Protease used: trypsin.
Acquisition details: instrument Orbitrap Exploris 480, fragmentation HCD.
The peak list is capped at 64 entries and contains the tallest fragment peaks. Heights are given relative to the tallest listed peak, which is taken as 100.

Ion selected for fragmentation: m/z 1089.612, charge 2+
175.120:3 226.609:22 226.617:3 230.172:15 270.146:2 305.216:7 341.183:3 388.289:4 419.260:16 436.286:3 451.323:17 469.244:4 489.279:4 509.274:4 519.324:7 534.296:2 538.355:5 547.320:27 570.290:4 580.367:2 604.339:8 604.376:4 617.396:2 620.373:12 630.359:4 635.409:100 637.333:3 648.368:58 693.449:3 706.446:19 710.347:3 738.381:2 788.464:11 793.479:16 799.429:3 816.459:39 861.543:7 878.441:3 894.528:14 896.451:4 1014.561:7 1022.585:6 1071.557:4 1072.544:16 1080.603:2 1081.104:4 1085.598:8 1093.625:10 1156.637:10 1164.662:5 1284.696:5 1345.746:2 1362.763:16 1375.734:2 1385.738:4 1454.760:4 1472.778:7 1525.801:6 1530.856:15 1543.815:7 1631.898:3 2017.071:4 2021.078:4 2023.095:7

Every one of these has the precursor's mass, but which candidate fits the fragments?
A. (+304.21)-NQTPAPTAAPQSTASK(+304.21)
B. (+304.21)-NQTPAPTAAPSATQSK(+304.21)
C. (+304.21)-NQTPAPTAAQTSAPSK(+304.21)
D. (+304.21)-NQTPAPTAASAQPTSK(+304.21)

The answer is C, (+304.21)-NQTPAPTAAQTSAPSK(+304.21).

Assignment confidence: firm
Fragment assignments: [(270.15, "internal TPA"), (305.22, "cleaved tag"), (341.18, "internal APTA"), (419.26, "b(1)"), (451.32, "y(1)"), (469.24, "internal PTAAQ"), (509.27, "internal PAPTAA"), (519.32, "a(2)"), (538.36, "y(2)"), (547.32, "b(2)"), (570.29, "internal PTAAQT"), (617.40, "y(3)-H2O"), (620.37, "a(3)"), (630.36, "b(3)-H2O"), (635.41, "y(3)"), (648.37, "b(3)"), (706.45, "y(4)"), (788.46, "a(5)"), (793.48, "y(5)"), (799.43, "b(5)-NH3"), (816.46, "b(5)"), (894.53, "y(6)"), (1014.56, "b(7)"), (1022.59, "y(7)"), (1080.60, "precursor-H2O^2"), (1081.10, "precursor-NH3^2"), (1085.60, "b(8)"), (1093.63, "y(8)"), (1156.64, "b(9)"), (1164.66, "y(9)"), (1284.70, "b(10)"), (1345.75, "y(11)-NH3"), (1362.76, "y(11)"), (1385.74, "b(11)"), (1454.76, "b(12)-H2O"), (1472.78, "b(12)"), (1525.80, "b(13)-H2O"), (1530.86, "y(13)"), (1543.82, "b(13)"), (1631.90, "y(14)")]